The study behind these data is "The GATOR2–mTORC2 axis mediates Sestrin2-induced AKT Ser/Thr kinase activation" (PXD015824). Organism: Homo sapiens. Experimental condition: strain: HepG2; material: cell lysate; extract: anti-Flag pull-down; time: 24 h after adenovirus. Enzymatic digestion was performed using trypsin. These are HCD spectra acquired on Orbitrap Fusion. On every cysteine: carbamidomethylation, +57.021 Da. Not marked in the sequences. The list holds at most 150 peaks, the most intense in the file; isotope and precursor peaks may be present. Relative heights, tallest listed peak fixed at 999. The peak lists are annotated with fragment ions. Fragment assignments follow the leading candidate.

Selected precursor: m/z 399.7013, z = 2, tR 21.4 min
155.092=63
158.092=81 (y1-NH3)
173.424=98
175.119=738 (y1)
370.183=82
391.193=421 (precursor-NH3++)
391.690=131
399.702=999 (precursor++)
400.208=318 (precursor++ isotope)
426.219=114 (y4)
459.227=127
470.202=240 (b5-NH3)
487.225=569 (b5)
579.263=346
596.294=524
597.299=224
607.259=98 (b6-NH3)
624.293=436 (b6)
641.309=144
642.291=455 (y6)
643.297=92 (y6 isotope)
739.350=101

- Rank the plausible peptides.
  RSEGGHR (0.95)

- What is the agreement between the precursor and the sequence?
  The error is -1.5 ppm relative to the theoretical m/z of 399.7019.